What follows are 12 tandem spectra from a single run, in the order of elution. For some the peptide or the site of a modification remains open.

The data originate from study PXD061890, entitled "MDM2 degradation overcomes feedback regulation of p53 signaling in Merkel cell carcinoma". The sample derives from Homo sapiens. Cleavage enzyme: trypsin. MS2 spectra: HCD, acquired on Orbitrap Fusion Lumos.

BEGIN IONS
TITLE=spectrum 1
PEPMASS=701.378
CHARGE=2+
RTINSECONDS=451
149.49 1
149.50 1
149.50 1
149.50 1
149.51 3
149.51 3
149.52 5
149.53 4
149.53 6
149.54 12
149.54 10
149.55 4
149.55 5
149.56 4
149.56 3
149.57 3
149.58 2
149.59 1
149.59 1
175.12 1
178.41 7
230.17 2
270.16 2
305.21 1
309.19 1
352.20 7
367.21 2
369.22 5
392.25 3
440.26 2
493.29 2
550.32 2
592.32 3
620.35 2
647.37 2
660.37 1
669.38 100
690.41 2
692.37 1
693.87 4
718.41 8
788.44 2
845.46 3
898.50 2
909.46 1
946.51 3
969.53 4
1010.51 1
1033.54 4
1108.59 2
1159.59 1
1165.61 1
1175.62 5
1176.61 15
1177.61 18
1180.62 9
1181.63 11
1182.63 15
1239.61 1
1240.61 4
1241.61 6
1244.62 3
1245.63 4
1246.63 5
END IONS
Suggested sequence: (+304.21)-STGPAPM(+15.99)APPR (confidence 0.90)
Modified residues: a TMTpro tag on the N-terminus and oxidation on M7
Chemical formula: C54[13C]7H101N15[15N]2O18S
Calculated monoisotopic mass: 1400.7407 Da
Order not fixed by the main ion series: P6-M7
Ions assigned:
  175.12 y1
  369.22 y3
  440.26 y4
  909.46 y9
  1010.51 y10
  392.25 b1
  493.29 b2
  550.32 b3
  647.37 b4
  718.41 b5
  1033.54 b8
  352.20 y3-NH3
  620.35 y6-CH4SO
  788.44 y8-CH4SO
  845.46 y9-CH4SO
  946.51 y10-CH4SO
  898.50 b7-CH4SO
  969.53 b8-CH4SO
  690.41 a5
  669.38 p-CH4SO²⁺
  692.37 p-H2O²⁺
  305.21 tag ion

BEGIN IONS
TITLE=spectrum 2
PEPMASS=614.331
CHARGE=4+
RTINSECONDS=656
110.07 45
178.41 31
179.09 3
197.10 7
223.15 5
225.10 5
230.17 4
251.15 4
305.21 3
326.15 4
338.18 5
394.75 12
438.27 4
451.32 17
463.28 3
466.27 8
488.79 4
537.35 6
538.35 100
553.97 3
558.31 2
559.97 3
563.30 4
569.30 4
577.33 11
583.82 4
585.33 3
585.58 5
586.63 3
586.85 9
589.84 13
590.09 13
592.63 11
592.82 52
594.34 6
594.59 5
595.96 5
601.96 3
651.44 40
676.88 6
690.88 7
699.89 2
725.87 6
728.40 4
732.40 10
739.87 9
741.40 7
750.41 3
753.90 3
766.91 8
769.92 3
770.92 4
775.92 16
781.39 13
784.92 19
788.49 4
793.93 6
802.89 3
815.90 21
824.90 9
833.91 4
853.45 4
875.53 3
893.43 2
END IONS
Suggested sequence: (+304.21)-SANPTRPSS(+79.97)PVTSHISK(+304.21) (confidence 0.95)
Modified residues: a TMTpro tag on the N-terminus, phosphorylation on S9 and a TMTpro tag on K17
Chemical formula: C90[13C]14H175N26[15N]4O35P
Calculated monoisotopic mass: 2453.2925 Da
Order not fixed by the main ion series: S1-A2, P4-R6, P7-S8, P10-V11
Ions assigned:
  451.32 y1
  538.35 y2
  651.44 y3
  788.49 y4
  394.75 y4²⁺
  875.53 y5
  438.27 y5²⁺
  488.79 y6²⁺
  586.85 y8²⁺
  463.28 b2
  577.33 b3
  466.27 b6²⁺
  558.31 b8²⁺
  739.87 b11²⁺
  833.91 b13²⁺
  601.96 b14³⁺
  592.82 b9-H3PO4²⁺
  690.88 b11-H3PO4²⁺
  741.40 b12-H3PO4²⁺
  781.39 b12-H2O²⁺
  784.92 b13-H3PO4²⁺
  824.90 b13-H2O²⁺
  853.45 b14-H3PO4²⁺
  893.43 b14-H2O²⁺
  589.84 p-H3PO4⁴⁺
  197.10 int SH-CO
  223.15 int HI-CO
  225.10 int SH
  251.15 int HI
  326.15 int TSH
  338.18 int SHI
  110.07 imm(H)
  305.21 tag ion
  590.09 p-H3PO4⁴⁺+i

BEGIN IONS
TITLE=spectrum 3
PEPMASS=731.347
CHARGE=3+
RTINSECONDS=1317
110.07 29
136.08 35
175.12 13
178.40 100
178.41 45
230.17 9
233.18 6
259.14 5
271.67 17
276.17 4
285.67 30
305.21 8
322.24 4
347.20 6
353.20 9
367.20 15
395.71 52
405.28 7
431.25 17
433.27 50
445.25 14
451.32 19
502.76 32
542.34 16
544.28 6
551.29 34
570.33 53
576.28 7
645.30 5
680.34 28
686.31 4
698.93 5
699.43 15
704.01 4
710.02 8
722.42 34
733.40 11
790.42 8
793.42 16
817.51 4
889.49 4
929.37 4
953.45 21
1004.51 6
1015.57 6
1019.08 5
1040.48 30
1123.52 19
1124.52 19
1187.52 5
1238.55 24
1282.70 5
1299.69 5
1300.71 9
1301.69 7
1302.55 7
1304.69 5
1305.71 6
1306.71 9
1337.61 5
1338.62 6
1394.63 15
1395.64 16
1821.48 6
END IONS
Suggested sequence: (+304.21)-QHYGVDM(+15.99)SC(+57.02)LEGFATR at M+1 (confidence 0.99)
Modified residues: a TMTpro tag on the N-terminus, oxidation on M7 and carbamidomethylation on C9
Chemical formula: C87[13C]7H144N24[15N]2O30S2
Calculated monoisotopic mass: 2190.0159 Da
Order not fixed by the main ion series: G12-F13
Ions assigned:
  175.12 y1
  276.17 y2
  347.20 y3
  551.29 y5
  680.34 y6
  793.42 y7
  953.45 y8
  1040.48 y9
  1187.52 y10
  1302.55 y11
  433.27 b1
  570.33 b2
  285.67 b2²⁺
  733.40 b3
  367.20 b3²⁺
  790.42 b4
  395.71 b4²⁺
  889.49 b5
  445.25 b5²⁺
  1004.51 b6
  502.76 b6²⁺
  576.28 b7²⁺
  259.14 y2-NH3
  1123.52 y10-CH4SO
  1238.55 y11-CH4SO
  1337.61 y12-CH4SO
  1394.63 y13-CH4SO
  405.28 a1
  542.34 a2
  110.07 imm(H)
  136.08 imm(Y)
  305.21 tag ion
  1124.52 y10-CH4SO+i
  1338.62 y12-CH4SO+i
  1395.64 y13-CH4SO+i

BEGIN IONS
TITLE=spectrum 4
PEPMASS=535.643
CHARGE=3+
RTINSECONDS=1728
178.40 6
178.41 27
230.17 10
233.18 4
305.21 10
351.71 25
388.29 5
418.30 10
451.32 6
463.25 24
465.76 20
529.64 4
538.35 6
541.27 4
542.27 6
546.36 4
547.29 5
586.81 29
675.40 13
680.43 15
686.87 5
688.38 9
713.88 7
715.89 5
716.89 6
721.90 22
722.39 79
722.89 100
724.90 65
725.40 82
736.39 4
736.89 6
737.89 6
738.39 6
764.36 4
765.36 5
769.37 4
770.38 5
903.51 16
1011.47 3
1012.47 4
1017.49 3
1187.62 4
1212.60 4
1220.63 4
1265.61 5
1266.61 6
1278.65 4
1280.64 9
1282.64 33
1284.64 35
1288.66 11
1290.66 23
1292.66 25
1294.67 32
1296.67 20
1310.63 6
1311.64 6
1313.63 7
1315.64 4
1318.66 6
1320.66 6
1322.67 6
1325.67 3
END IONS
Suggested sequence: (+304.21)-LQELDAASK(+304.21) plus a sodium ion in place of a proton (+21.982 Da), site not determined (confidence 0.40)
Ions assigned:
  451.32 y1
  538.35 y2
  680.43 y4
  465.76 y6²⁺
  1187.62 y8
  418.30 b1
  546.36 b2
  675.40 b3
  529.64 p-H2O³⁺
  305.21 tag ion

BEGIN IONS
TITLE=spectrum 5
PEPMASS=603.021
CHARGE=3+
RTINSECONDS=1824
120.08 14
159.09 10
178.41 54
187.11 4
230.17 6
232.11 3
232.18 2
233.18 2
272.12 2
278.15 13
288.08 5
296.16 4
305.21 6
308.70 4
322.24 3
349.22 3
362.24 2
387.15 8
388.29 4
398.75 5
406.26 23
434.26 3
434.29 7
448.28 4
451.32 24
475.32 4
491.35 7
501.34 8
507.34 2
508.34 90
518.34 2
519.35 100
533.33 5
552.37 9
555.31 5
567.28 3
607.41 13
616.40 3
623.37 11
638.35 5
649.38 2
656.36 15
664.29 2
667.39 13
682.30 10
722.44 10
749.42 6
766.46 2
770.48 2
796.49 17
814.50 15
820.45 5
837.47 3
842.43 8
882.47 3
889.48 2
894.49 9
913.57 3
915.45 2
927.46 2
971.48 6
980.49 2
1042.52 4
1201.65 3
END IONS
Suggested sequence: (+304.21)-TLPPTVGDDVGK(+304.21) (confidence 0.99)
Modified residues: a TMTpro tag on the N-terminus and a TMTpro tag on K12
Chemical formula: C68[13C]14H137N15[15N]4O25
Calculated monoisotopic mass: 1806.0384 Da
Order not fixed by the main ion series: P4-T5
Ions assigned:
  451.32 y1
  508.34 y2
  607.41 y3
  722.44 y4
  837.47 y5
  894.49 y6
  406.26 b1
  519.35 b2
  616.40 b3
  814.50 b5
  913.57 b6
  501.34 b2-H2O
  796.49 b5-H2O
  491.35 a2
  272.12 int VGD
  278.15 int PPT-H2O
  288.08 int GDD
  296.16 int PPT
  387.15 int VGDD
  567.28 int PPTVGD
  305.21 tag ion

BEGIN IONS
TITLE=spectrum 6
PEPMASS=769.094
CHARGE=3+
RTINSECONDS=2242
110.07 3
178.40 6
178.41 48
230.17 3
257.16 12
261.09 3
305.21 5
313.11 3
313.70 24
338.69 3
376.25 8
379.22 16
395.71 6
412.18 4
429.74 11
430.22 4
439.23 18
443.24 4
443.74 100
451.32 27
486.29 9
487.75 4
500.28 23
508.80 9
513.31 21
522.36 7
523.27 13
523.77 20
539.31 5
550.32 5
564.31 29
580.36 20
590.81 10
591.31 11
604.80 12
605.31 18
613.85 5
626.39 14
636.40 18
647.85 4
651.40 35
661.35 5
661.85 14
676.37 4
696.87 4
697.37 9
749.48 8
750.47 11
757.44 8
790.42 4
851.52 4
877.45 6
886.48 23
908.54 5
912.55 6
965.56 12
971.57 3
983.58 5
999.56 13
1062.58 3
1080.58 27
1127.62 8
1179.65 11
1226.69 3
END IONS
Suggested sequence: (+304.21)-AYHNSPAYLAYINAK(+304.21) at M+1 (confidence 0.99)
Modified residues: a TMTpro tag on the N-terminus and a TMTpro tag on K15
Chemical formula: C95[13C]14H164N22[15N]4O28
Calculated monoisotopic mass: 2303.2559 Da
Order not fixed by the main ion series: none
Ions assigned:
  451.32 y1
  522.36 y2
  636.40 y3
  749.48 y4
  912.55 y5
  983.58 y6
  376.25 b1
  539.31 b2
  676.37 b3
  338.69 b3²⁺
  790.42 b4
  395.71 b4²⁺
  877.45 b5
  439.23 b5²⁺
  487.75 b6²⁺
  523.27 b7²⁺
  604.80 b8²⁺
  661.35 b9²⁺
  696.87 b10²⁺
  430.22 b5-H2O²⁺
  110.07 imm(H)
  305.21 tag ion
  523.77 b7²⁺+i
  605.31 b8²⁺+i
  661.85 b9²⁺+i
  697.37 b10²⁺+i
Probably mixed in: (+304.21)-AHLMEIQVNGGTVAEK(+304.21)/3 at m/z 769.10, with b2 513.31, y2 580.36, b3 626.39, y3 651.40, y4 750.47, b4 757.44, y5 851.52, b5 886.48, y6 908.54, y7 965.56, b6 999.56, b7 1127.62, b8 1226.69

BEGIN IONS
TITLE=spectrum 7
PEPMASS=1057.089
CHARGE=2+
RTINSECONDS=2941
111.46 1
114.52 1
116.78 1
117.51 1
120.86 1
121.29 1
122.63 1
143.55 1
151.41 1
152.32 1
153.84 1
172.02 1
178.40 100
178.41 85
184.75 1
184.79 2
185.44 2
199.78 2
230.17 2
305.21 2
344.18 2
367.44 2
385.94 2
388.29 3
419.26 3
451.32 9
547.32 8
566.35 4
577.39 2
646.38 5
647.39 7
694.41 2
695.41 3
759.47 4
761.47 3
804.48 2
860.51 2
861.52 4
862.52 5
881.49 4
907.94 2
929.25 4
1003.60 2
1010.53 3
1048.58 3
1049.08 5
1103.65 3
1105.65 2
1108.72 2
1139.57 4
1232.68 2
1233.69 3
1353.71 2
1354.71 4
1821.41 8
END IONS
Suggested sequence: (+304.21)-NQVLTLEEWQDK(+304.21) at M+2 (confidence 0.90)
Modified residues: a TMTpro tag on the N-terminus and a TMTpro tag on K12
Chemical formula: C82[13C]14H153N19[15N]4O29
Calculated monoisotopic mass: 2110.1556 Da
Order not fixed by the main ion series: L6-W9
Ions assigned:
  451.32 y1
  566.35 y2
  694.41 y3
  419.26 b1
  547.32 b2
  646.38 b3
  759.47 b4
  860.51 b5
  305.21 tag ion
  647.39 b3+i
  695.41 y3+i
  861.52 b5+i
  862.52 b5+2i

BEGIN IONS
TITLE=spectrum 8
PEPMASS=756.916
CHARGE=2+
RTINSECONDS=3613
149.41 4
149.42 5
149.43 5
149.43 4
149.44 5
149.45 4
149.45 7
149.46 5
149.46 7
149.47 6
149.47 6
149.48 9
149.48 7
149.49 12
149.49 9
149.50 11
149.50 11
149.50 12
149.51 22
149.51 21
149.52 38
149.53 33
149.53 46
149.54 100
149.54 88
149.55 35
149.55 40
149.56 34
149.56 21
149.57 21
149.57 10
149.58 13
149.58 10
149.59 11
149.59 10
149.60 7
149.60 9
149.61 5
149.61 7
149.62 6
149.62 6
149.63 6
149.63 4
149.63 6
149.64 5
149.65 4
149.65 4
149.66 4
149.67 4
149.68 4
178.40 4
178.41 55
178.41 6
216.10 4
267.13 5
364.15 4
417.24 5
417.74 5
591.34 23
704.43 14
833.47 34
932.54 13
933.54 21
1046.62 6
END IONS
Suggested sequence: (+304.21)-ATNIEVLSNTF (confidence 0.80)
Ions assigned:
  267.13 y2
  591.34 b3
  704.43 b4
  833.47 b5
  932.54 b6
  364.15 y3-NH3

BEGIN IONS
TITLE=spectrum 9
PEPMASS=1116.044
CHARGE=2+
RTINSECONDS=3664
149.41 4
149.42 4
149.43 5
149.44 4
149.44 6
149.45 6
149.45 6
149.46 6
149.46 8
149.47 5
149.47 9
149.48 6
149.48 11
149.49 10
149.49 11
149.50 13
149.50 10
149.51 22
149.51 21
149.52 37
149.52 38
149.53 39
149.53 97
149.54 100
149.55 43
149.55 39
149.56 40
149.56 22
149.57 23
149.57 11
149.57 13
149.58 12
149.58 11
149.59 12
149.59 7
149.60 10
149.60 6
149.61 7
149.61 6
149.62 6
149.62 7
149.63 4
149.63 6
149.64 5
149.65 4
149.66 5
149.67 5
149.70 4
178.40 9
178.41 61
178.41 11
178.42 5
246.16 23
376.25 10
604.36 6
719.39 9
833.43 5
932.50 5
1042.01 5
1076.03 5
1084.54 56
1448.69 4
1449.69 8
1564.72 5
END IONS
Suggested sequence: (+304.21)-ALDDNVC(+57.02)M(+15.99)AFAGLTADAR (confidence 0.60)
Ions assigned:
  246.16 y2
  376.25 b1
  604.36 b3
  719.39 b4
  833.43 b5
  932.50 b6
  1448.69 y14-CH4SO

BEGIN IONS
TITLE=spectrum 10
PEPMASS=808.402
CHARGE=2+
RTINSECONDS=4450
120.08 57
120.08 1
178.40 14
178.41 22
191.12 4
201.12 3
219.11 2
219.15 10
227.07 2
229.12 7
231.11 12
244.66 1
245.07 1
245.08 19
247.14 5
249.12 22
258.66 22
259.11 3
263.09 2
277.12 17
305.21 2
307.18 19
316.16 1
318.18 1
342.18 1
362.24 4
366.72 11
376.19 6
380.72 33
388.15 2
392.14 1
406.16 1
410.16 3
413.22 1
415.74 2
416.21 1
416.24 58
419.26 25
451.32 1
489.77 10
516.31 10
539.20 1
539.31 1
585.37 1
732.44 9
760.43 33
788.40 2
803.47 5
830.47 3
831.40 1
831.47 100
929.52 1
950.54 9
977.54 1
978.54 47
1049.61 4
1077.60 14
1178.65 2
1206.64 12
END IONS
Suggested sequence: (+304.21)-GGPPFAFVEFED (confidence 0.99)
Modified residues: a TMTpro tag on the N-terminus
Chemical formula: C71[13C]7H107N13[15N]2O22
Calculated monoisotopic mass: 1614.7891 Da
Order not fixed by the main ion series: P4-F5, E11-D12
Ions assigned:
  263.09 y2
  410.16 y3
  539.20 y4
  362.24 b1
  419.26 b2
  516.31 b3
  760.43 b5
  831.47 b6
  978.54 b7
  1077.60 b8
  1206.64 b9
  245.08 y2-H2O
  392.14 y3-H2O
  732.44 a5
  803.47 a6
  950.54 a7
  1049.61 a8
  1178.65 a9
  191.12 int FA-CO
  201.12 int VE-CO
  219.11 int FA
  219.15 int FV-CO
  229.12 int VE
  247.14 int FV
  249.12 int EF-CO
  259.11 int EF-H2O
  277.12 int EF
  316.16 int PFA
  318.18 int AFV
  342.18 int PPF
  376.19 int FVE
  388.15 int EFE-H2O
  406.16 int EFE
  413.22 int PPFA
  120.08 imm(F)
  305.21 tag ion

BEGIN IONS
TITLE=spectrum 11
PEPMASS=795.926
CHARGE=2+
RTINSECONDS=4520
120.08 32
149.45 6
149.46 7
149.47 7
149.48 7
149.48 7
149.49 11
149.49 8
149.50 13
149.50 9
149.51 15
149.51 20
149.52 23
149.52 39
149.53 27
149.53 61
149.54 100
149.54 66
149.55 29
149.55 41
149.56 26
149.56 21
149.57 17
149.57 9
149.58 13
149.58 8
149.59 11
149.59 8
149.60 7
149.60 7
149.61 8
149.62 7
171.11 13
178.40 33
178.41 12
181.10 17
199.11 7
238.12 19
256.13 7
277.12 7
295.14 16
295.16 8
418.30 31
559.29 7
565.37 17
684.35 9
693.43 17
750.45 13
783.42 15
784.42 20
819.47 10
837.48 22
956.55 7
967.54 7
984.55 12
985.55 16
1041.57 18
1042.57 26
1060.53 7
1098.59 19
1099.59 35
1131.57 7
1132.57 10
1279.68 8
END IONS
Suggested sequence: (+304.21)-IFQGSFGGPTLY (confidence 0.99)
Modified residues: a TMTpro tag on the N-terminus
Chemical formula: C70[13C]7H112N14[15N]2O20
Calculated monoisotopic mass: 1589.8414 Da
Order not fixed by the main ion series: P9-T10, L11-Y12
Ions assigned:
  295.16 y2
  418.30 b1
  565.37 b2
  693.43 b3
  750.45 b4
  837.48 b5
  984.55 b6
  1041.57 b7
  1098.59 b8
  819.47 b5-H2O
  956.55 a6
  120.08 imm(F)

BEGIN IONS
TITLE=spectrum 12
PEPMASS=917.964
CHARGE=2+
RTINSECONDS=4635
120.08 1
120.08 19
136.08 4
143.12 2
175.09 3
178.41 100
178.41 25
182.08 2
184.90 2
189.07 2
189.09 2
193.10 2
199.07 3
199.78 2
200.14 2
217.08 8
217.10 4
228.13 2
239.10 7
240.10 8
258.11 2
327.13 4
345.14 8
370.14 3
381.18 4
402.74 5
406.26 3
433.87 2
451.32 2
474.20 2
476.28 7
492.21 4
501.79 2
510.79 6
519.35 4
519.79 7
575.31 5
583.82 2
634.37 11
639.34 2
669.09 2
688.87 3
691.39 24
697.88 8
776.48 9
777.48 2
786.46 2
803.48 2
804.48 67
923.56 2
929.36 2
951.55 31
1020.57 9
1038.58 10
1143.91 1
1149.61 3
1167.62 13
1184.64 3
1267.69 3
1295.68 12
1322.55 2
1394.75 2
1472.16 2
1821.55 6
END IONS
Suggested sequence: (+304.21)-TLDGIFSEQVAMGY (confidence 0.99)
Modified residues: a TMTpro tag on the N-terminus
Chemical formula: C76[13C]7H128N16[15N]2O26S
Calculated monoisotopic mass: 1833.9143 Da
Order not fixed by the main ion series: none
Ions assigned:
  182.08 y1
  239.10 y2
  370.14 y3
  406.26 b1
  519.35 b2
  634.37 b3
  691.39 b4
  804.48 b5
  951.55 b6
  1038.58 b7
  1167.62 b8
  1295.68 b9
  1394.75 b10
  786.46 b5-H2O
  1020.57 b7-H2O
  1149.61 b8-H2O
  776.48 a5
  923.56 a6
  1267.69 a9
  189.07 int MG
  189.09 int SE-CO
  199.07 int SE-H2O
  200.14 int QV-CO
  217.08 int SE
  228.13 int QV
  240.10 int EQ-H2O
  258.11 int EQ
  327.13 int SEQ-H2O
  345.14 int SEQ
  492.21 int FSEQ
  120.08 imm(F)
  136.08 imm(Y)